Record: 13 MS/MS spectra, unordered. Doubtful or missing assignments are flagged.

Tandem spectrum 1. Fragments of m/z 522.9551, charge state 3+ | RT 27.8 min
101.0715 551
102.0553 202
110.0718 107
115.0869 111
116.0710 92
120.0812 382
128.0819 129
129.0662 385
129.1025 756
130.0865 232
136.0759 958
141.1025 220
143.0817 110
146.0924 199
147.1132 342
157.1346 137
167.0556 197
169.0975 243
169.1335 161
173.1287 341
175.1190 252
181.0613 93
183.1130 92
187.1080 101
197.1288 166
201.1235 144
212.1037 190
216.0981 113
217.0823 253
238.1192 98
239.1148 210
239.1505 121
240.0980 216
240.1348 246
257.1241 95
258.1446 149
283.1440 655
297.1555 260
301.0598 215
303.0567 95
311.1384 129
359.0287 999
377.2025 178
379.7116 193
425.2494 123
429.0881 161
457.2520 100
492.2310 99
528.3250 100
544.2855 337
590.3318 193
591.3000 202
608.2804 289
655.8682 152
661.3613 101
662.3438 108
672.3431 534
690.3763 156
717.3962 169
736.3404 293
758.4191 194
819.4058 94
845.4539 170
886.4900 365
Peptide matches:
#1 QQPAQKPVVVDTEK - near certain, 99%
Calculated mass: 1565.8413 Da | Mass error: +1.4 ppm | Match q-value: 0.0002 | Precursor neutral mass: 1565.843 Da
Ion assignments:
101.0715 → a1
102.0553 → imm E
129.1025 → y1-H2O
130.0865 → y1-NH3
147.1132 → y1
239.1148 → b2-H2O
240.0980 → b2-NH3
257.1241 → b2
258.1446 → y2-H2O
297.1555 → QPA internal
377.2025 → y3
425.2494 → PAQK internal
492.2310 → y4
591.3000 → y5
655.8682 → y12++
690.3763 → y6
886.4900 → y8

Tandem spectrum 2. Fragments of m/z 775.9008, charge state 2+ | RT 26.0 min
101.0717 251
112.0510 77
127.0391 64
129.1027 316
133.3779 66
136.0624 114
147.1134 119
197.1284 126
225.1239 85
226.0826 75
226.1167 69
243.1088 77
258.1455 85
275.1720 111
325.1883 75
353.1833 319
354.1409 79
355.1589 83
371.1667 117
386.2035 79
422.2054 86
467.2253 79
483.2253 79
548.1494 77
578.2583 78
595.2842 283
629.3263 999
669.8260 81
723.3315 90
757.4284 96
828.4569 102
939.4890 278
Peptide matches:
#1 [-17.0265]-QLQNQQAKPQEQK - near certain, 99%
Calculated mass: 1549.7849 Da | Mass error: +1.4 ppm | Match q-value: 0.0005 | Species: Drosophila melanogaster | Precursor neutral mass: 1549.787 Da
Ion assignments:
101.0717 → imm Q
129.1027 → y1-H2O
147.1134 → y1
197.1284 → a2
225.1239 → b2
243.1088 → QN internal
258.1455 → y2-NH3
275.1720 → y2
325.1883 → a3
353.1833 → b3
355.1589 → PQE internal
371.1667 → QNQ internal
386.2035 → y3-H2O
467.2253 → b4
578.2583 → b5-NH3
595.2842 → b5
629.3263 → y5
757.4284 → y6
828.4569 → y7
939.4890 → y8-NH3

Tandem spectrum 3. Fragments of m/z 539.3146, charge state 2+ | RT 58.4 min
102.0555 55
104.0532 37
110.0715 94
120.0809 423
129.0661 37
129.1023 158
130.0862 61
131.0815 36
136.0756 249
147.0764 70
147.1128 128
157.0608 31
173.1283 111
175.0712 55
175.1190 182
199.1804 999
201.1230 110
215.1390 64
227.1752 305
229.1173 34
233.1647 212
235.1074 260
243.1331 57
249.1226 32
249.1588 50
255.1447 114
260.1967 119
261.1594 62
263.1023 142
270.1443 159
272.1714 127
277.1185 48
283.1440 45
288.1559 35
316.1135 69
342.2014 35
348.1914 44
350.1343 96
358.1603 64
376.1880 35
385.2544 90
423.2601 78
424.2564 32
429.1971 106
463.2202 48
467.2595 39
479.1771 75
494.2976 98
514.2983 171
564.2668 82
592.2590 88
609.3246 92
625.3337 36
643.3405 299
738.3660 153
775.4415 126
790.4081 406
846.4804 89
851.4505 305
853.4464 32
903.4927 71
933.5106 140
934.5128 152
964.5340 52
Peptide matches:
#1 LLLEDAYIK - near certain, 99%
Calculated mass: 1076.6118 Da | Mass error: +2.7 ppm | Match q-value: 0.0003 | Species: Drosophila melanogaster | Precursor neutral mass: 1076.615 Da
Ion assignments:
102.0555 → imm E
129.1023 → y1-H2O
130.0862 → y1-NH3
136.0756 → imm Y
147.1128 → y1
199.1804 → a2
227.1752 → b2
260.1967 → y2
316.1135 → EDA internal
348.1914 → AYI internal
350.1343 → DAY internal
358.1603 → LED internal
423.2601 → y3
429.1971 → LEDA internal
463.2202 → DAYI internal
479.1771 → EDAY internal
494.2976 → y4
609.3246 → y5
738.3660 → y6
851.4505 → y7
964.5340 → y8

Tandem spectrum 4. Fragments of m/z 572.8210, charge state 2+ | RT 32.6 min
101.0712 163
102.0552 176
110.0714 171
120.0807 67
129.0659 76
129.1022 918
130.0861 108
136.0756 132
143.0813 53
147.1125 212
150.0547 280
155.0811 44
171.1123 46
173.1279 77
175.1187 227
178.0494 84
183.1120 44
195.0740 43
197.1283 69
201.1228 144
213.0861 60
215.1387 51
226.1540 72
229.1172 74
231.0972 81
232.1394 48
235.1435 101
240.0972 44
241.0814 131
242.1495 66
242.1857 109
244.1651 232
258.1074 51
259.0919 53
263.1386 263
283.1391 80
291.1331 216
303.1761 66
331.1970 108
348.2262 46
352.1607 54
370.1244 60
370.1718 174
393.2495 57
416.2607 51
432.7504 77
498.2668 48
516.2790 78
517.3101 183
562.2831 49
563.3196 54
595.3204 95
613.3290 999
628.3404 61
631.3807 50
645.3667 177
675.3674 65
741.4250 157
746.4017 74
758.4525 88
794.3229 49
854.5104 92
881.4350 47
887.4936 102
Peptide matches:
#1 KELEQTIQR - very likely, 90%
Calculated mass: 1143.6248 Da | Mass error: +2.3 ppm | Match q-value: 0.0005 | Precursor neutral mass: 1143.627 Da
Ion assignments:
101.0712 → imm Q
102.0552 → imm E
175.1187 → y1
303.1761 → y2
416.2607 → y3
517.3101 → y4
645.3667 → y5
887.4936 → y7

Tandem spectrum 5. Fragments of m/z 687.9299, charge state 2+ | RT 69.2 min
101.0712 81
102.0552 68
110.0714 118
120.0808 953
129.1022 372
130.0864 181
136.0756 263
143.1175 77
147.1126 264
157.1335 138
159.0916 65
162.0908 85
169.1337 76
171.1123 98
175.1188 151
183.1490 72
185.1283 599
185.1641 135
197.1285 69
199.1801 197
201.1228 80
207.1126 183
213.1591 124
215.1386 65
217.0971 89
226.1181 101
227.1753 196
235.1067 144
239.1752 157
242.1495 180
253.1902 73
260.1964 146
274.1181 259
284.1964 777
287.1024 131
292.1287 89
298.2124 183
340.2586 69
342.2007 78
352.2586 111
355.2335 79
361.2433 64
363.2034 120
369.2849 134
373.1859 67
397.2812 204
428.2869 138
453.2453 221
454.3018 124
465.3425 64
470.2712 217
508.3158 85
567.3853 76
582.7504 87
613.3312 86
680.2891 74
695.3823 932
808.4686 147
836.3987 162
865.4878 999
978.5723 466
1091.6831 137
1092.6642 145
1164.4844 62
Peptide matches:
#1 LAVLLGLPQPPTR - near certain, 99%
Calculated mass: 1373.8395 Da | Mass error: +4.2 ppm | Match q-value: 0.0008 | Species: Drosophila melanogaster | Precursor neutral mass: 1373.845 Da
Ion assignments:
101.0712 → imm Q
143.1175 → AV-CO internal
157.1335 → a2
171.1123 → AV internal
175.1188 → y1
185.1283 → b2
185.1641 → VL-CO internal
199.1801 → LL-CO internal
213.1591 → VL internal
226.1181 → PQ internal
227.1753 → LL internal
284.1964 → b3
369.2849 → a4
397.2812 → b4
453.2453 → y4-NH3
470.2712 → y4
567.3853 → b6
695.3823 → y6
808.4686 → y7
865.4878 → y8
978.5723 → y9

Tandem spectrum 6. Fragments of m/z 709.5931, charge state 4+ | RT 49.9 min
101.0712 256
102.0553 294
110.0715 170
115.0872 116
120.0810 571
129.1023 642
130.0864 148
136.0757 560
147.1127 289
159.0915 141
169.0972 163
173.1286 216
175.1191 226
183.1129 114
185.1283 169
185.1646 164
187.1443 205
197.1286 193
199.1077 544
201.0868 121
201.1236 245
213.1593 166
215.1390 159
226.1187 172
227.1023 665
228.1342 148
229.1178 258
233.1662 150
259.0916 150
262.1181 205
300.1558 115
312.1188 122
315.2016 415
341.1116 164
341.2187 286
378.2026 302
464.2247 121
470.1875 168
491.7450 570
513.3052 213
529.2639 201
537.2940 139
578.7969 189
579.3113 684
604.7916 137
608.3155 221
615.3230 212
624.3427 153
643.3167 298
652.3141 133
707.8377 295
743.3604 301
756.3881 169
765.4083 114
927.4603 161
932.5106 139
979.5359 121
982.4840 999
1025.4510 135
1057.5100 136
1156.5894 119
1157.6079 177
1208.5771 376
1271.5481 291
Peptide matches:
#1 KQKDEEVEAVEEAAAPEPEDQPTPAK - very likely, 90%
Calculated mass: 2834.3458 Da | Mass error: -0.9 ppm | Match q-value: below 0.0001 | Precursor neutral mass: 2834.343 Da
Ion assignments:
101.0712 → imm Q
102.0553 → imm E
120.0810 → b2-H2O++
129.1023 → y1-H2O
130.0864 → y1-NH3
147.1127 → y1
201.1236 → y2-NH3
300.1558 → VEA internal
315.2016 → y3
470.1875 → PEDQ internal
491.7450 → y9++
513.3052 → y5
529.2639 → b9++
578.7969 → b10++
604.7916 → y11++
624.3427 → y6-NH3
643.3167 → b11++
707.8377 → b12++
743.3604 → b13++
756.3881 → y7
982.4840 → y9
1057.5100 → b9
1156.5894 → b10
1208.5771 → y11

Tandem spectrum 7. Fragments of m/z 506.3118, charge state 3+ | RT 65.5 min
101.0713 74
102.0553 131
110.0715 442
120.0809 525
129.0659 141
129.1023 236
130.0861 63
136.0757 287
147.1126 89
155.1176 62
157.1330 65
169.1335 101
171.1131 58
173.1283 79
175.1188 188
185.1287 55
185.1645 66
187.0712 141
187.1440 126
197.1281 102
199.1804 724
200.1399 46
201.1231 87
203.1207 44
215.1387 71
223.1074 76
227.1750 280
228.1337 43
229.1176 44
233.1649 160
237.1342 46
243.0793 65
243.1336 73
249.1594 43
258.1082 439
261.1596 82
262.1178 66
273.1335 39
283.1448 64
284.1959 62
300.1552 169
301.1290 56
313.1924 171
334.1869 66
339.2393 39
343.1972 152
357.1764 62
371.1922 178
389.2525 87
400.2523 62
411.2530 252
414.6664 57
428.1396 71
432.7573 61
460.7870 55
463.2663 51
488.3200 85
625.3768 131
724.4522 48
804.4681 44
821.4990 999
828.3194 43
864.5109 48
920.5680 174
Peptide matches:
#1 LLAGEIVPVHVTLR - near certain, 99%
Calculated mass: 1515.9137 Da | Mass error: -0.1 ppm | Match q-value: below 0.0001 | Precursor neutral mass: 1515.914 Da
Ion assignments:
101.0713 → AG-CO internal
102.0553 → imm E
110.0715 → imm H
129.0659 → AG internal
157.1330 → LA-CO internal
169.1335 → VP-CO internal
173.1283 → VT-CO internal
175.1188 → y1
185.1287 → LA internal
187.0712 → GE internal
187.1440 → TL-CO internal
197.1281 → VP internal
199.1804 → a2
201.1231 → VT internal
215.1387 → TL internal
227.1750 → b2
237.1342 → VH internal
243.1336 → EI internal
258.1082 → AGE internal
300.1552 → GEI internal
313.1924 → y5++
334.1869 → PVH internal
371.1922 → LAGE internal
389.2525 → y3
411.2530 → y7++
460.7870 → y8++
488.3200 → y4
625.3768 → y5
724.4522 → y6
804.4681 → y7-NH3
821.4990 → y7
920.5680 → y8

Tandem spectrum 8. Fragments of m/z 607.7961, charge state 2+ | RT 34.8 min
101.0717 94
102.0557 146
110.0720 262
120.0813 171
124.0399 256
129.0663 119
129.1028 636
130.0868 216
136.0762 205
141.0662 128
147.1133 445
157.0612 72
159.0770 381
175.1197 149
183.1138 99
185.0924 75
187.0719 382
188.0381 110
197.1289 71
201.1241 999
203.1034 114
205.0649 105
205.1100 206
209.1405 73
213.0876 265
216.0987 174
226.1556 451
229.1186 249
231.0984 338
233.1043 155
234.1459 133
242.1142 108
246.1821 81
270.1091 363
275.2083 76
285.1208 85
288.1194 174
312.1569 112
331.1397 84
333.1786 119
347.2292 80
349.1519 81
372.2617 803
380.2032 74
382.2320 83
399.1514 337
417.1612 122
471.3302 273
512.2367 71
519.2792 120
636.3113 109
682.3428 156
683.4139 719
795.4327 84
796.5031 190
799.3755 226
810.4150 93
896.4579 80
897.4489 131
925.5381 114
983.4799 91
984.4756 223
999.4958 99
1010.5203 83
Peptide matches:
#1 TNSIYYNPSR - very likely, 90%
Calculated mass: 1213.5728 Da | Mass error: +4.0 ppm | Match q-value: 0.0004 | Precursor neutral mass: 1213.578 Da
Ion assignments:
136.0762 → imm Y
175.1197 → y1
216.0987 → b2
285.1208 → b3-H2O
636.3113 → y5
799.3755 → y6
999.4958 → y8

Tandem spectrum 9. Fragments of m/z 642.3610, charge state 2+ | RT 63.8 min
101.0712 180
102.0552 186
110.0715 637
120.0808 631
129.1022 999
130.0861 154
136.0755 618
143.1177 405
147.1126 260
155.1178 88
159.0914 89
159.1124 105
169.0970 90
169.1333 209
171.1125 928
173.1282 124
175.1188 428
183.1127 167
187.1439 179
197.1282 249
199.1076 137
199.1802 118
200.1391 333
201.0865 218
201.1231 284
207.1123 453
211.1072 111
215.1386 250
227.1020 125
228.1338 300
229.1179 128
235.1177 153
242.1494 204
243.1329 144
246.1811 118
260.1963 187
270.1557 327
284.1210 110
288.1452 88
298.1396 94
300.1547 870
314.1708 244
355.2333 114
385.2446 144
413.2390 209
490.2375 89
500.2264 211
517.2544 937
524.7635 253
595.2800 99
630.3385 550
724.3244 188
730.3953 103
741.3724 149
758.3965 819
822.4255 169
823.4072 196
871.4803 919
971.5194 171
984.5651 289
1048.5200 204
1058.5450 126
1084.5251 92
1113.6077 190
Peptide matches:
#1 VAEILQLPNMR - near certain, 99%
Calculated mass: 1282.7067 Da | Mass error: +0.5 ppm | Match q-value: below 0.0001 | Species: Drosophila melanogaster | Precursor neutral mass: 1282.707 Da
Ion assignments:
101.0712 → imm Q
102.0552 → imm E
143.1177 → a2
171.1125 → b2
175.1188 → y1
300.1547 → b3
314.1708 → AEI internal
355.2333 → ILQ internal
385.2446 → a4
413.2390 → b4
500.2264 → y4-NH3
517.2544 → y4
630.3385 → y5
741.3724 → y6-NH3
758.3965 → y6
871.4803 → y7
984.5651 → y8
1113.6077 → y9

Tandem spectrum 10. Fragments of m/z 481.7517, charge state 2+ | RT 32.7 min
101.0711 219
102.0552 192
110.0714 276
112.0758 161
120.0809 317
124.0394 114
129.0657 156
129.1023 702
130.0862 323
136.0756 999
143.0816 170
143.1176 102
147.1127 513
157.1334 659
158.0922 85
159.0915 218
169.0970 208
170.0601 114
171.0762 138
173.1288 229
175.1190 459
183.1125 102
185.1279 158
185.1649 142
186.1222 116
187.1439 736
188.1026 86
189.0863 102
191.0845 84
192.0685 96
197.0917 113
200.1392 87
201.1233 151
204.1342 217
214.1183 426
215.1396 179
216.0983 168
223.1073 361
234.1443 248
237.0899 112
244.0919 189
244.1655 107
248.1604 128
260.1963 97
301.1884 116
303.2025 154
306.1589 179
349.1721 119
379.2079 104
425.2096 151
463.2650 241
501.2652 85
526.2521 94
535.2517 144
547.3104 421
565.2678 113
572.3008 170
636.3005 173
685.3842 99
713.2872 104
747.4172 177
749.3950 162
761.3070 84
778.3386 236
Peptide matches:
#1 TNEGFIGPK - likely, 75%
Precursor neutral mass: 961.489 Da
Ion assignments:
102.0552 → imm E
120.0809 → imm F
129.1023 → y1-H2O
130.0862 → y1-NH3
147.1127 → y1
188.1026 → a2
216.0983 → b2
244.1655 → y2
301.1884 → y3
747.4172 → y7

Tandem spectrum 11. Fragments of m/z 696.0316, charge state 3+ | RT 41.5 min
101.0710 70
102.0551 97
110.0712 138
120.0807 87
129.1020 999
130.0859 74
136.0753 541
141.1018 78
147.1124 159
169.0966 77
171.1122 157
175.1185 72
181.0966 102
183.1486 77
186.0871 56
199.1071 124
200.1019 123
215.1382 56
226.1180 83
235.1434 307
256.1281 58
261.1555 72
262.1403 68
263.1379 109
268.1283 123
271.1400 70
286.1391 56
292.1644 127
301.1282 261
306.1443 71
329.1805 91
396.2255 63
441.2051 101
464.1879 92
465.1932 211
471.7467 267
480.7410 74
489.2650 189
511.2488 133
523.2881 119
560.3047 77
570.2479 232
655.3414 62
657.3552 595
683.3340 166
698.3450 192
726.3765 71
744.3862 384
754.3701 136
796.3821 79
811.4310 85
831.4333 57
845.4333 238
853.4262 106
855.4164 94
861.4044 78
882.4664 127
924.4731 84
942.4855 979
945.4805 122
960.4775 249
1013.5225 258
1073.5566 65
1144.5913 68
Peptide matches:
#1 VYKPGTGQEIAPTSPAGGLDK - near certain, 99%
Calculated mass: 2085.0742 Da | Mass error: -0.6 ppm | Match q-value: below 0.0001 | Species: Drosophila melanogaster | Precursor neutral mass: 2085.073 Da
Ion assignments:
101.0710 → imm Q
102.0551 → imm E
129.1020 → y1-H2O
130.0859 → y1-NH3
136.0753 → imm Y
141.1018 → AP-CO internal
147.1124 → y1
169.0966 → AP internal
171.1122 → GL internal
181.0966 → PT-H2O internal
186.0871 → GQ internal
199.1071 → PT internal
226.1180 → PAG internal
235.1434 → a2
256.1281 → PGT internal
262.1403 → y2
263.1379 → b2
268.1283 → PTS-H2O internal
286.1391 → PTS internal
292.1644 → YK internal
329.1805 → y7++
396.2255 → PAGGL internal
441.2051 → PGTGQ internal
471.7467 → y10++
480.7410 → b9++
489.2650 → y5
511.2488 → PTSPAG internal
560.3047 → y6
570.2479 → PGTGQE internal
657.3552 → y7
726.3765 → y8-H2O
744.3862 → y8
831.4333 → b8
845.4333 → y9
924.4731 → y10-H2O
942.4855 → y10
960.4775 → b9
1013.5225 → y11
1073.5566 → b10
1144.5913 → b11

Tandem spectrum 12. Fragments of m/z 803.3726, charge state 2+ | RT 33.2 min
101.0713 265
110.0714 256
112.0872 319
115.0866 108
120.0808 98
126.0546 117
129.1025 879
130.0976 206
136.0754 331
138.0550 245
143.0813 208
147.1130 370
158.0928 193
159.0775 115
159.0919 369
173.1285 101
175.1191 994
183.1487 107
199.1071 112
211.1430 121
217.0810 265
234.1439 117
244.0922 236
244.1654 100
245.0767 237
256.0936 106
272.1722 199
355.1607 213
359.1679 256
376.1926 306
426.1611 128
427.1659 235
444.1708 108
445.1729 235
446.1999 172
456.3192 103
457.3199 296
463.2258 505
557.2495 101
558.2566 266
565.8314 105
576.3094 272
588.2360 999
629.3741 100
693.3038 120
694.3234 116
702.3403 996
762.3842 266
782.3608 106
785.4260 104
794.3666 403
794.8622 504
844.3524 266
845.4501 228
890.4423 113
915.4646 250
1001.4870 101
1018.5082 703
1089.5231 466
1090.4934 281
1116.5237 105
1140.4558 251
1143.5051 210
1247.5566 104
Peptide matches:
#1 SDRNDQQWISGSGR - near certain, 99%
Calculated mass: 1604.7291 Da | Mass error: +0.9 ppm | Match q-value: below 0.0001 | Precursor neutral mass: 1604.731 Da
Ion assignments:
101.0713 → imm Q
112.0872 → imm R-NH3
158.0928 → y1-NH3
159.0919 → imm W
175.1191 → y1
244.0922 → DQ internal
359.1679 → b3
376.1926 → y4
446.1999 → y5-NH3
463.2258 → y5
558.2566 → y10-H2O++
576.3094 → y6
588.2360 → b5
702.3403 → y12++
762.3842 → y7
794.3666 → precursor-H2O++
794.8622 → precursor-NH3++
844.3524 → b7
890.4423 → y8
1001.4870 → y9-NH3
1018.5082 → y9
1116.5237 → y10-NH3
1143.5051 → b9
1247.5566 → y11

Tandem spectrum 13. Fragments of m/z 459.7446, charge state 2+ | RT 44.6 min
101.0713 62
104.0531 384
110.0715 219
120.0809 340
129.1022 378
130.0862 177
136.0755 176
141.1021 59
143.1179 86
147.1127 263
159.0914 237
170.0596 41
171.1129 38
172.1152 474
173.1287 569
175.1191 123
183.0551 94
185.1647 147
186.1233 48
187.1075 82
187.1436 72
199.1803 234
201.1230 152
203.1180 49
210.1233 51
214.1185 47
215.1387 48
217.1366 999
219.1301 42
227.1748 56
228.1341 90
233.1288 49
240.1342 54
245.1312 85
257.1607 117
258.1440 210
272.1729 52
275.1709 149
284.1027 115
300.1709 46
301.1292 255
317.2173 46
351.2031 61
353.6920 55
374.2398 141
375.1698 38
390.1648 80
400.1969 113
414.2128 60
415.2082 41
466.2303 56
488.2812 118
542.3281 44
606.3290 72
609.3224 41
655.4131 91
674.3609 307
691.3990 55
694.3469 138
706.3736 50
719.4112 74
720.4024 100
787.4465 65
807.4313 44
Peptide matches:
#1 MIWNVQK - very likely, 90%
Calculated mass: 917.4793 Da | Mass error: -5.1 ppm | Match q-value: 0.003 | Precursor neutral mass: 917.475 Da
Ion assignments:
101.0713 → imm Q
104.0531 → imm M
129.1022 → y1-H2O
130.0862 → y1-NH3
147.1127 → y1
159.0914 → imm W
217.1366 → a2
245.1312 → b2
257.1607 → y2-H2O
258.1440 → y2-NH3
275.1709 → y2
374.2398 → y3
400.1969 → WNV internal
414.2128 → IWN internal
488.2812 → y4
674.3609 → y5
787.4465 → y6

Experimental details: This sample is of Drosophila melanogaster origin. Protease: trypsin. The fragmentation method was HCD, and the measurements were made on Q Exactive.